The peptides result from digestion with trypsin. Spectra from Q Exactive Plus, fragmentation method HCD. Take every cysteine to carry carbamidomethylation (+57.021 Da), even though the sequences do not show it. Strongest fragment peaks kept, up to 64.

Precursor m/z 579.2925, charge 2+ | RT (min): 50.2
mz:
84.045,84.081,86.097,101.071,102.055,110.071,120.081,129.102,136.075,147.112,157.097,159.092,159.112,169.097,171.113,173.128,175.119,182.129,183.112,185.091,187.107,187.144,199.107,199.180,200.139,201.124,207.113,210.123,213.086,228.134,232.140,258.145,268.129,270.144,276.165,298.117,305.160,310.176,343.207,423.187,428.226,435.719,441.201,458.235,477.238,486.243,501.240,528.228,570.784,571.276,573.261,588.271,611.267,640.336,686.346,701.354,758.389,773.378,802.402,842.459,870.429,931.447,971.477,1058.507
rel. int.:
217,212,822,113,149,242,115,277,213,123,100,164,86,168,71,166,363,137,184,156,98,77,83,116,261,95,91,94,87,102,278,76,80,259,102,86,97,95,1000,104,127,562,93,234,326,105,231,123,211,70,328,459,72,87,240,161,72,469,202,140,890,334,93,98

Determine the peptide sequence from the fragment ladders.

The uncharged mass of the precursor at m/z 579.2925 (2+) is 1156.570 Da.

Take water plus a proton (19.018) as the start and read the y series from the C-terminus:
y1 175.119: +156.101 = R
y3 343.207: +168.088 = possibly A + P (order not shown)
y4 458.235: +115.028 = D
y5 573.261: +115.026 = D
y6 686.346: +113.085 = L/I
y7 773.378: +87.032 = S
y8 870.429: +97.051 = P
y9 971.477: +101.048 = T
y10 1058.507: +87.030 = S
Spacing between the final y ion and MH+: 99.07 = V

Combined: VSTPSLDD{168.088}R. These steps give only the mass of each gap. L is written for L/I.

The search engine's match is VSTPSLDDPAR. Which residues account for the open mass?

168.088 Da is PA, whose residues add up to 168.090.
Calculated mass 1156.572 Da; observed 1156.570 Da.

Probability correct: 99%
Peak annotations:
  86.097 imm. L/I
  157.097 int PS-CO
  159.112 a2
  169.097 b2-H2O
  171.113 int TP-CO
  173.128 int SL-CO
  175.119 y1
  183.112 int SL-H2O
  185.091 int PS
  187.107 b2
  199.107 int TP
  201.124 int SL
  213.086 int DP
  270.144 b3-H2O
  343.207 y3
  435.719 y8(2+)
  441.201 int LDDP
  458.235 y4
  477.238 y9-H2O(2+)
  486.243 y9(2+)
  528.228 int PSLDD
  570.784 parent-NH3(2+)
  573.261 y5
  686.346 y6
  773.378 y7
  870.429 y8
  971.477 y9
  1058.507 y10